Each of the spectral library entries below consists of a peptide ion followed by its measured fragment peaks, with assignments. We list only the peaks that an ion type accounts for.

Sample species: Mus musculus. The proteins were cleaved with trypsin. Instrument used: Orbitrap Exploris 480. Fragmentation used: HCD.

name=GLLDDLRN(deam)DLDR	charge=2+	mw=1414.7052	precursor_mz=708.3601
 ProductMz Height (%) Annotation
   451.738        100       y7^2
   175.119         97         y1
   403.230         60         y3
  1241.602         58        b11
   518.257         57         y4
   898.464         56         b8
  1013.491         56         b9
   509.251         44       y8^2
   633.283         25         y5
   699.357         21 prec-H2O^2
  1115.498         19     y9-NH3
   143.118         18         a2
   783.434         17         b7
   615.274         15     y5-H2O
   171.113         11         b2
   500.248          8     y4-H2O
   772.356          8     y6-NH3
   623.310          6      y10^2
   201.124          6  int LD-CO
   229.119          5     int LD
   885.448          5     y7-NH3
   112.087          5 R-NH3 immonium
Conf.: confident, 99%

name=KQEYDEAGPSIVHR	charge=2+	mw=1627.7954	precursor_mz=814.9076
 ProductMz Height (%) Annotation
   806.395        100 prec-NH3^2
  1372.649        100        y12
   765.443         97         y7
   836.480         89         y8
   965.527         87         y9
  1080.547         84        y10
  1243.595         80        y11
   175.120         60         y1
   411.248         48         y3
   708.421         46         y6
   805.895         42 prec-H2O^2
   664.304         42         b5
   386.204         37         b3
   742.848         37 y13-NH3^2+i
   312.178         35         y2
   240.135         34     b2-NH3
   239.150         32     b2-H2O
   750.855         30      y13^2
   742.346         30  y13-NH3^2
  1500.687         28        y13
   864.377         27         b7
   257.160         24         b2
  1454.696         21        b13
   793.330         21         b6
  1483.690         18    y13-NH3
  1218.562         17        b11
   258.109         17     int QE
   741.863         16  y13-H2O^2
   421.172         13    int QEY
  1355.596         13    y12-NH3
   686.821         11      y12^2
   531.247         10     b4-H2O
   549.275         10         b4
Conf.: confident, 99%

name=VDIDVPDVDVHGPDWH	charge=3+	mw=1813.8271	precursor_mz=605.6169
 ProductMz Height (%) Annotation
   637.284        100      y11^2
   215.103         43         b2
   187.108         39         a2
  1273.561         32        y11
   156.077         32         y1
   344.146         29    int DID
   229.118         28     int DI
   611.258         27         y5
   342.157         26         y2
   748.316         25         y6
   427.183         22   int DVPD
   443.214         21         b4
   213.087         17     int PD
   201.124         16  int DI-CO
   110.071         15 H immonium
   962.415         13         y8
   663.311         12 int PDVDVH
   847.378         11         y7
   531.243         10       y9^2
   686.822         10      y12^2
   328.188          8         b3
  1061.478          7         y9
   628.279          7  y11-H2O^2
   312.153          7    int DVP
  1176.508          7        y10
   526.248          7  int PDVDV
   554.236          6         y4
   429.200          6   int DVDV
   744.333          5      y13^2
   593.250          4     y5-H2O
Conf.: confident, 99%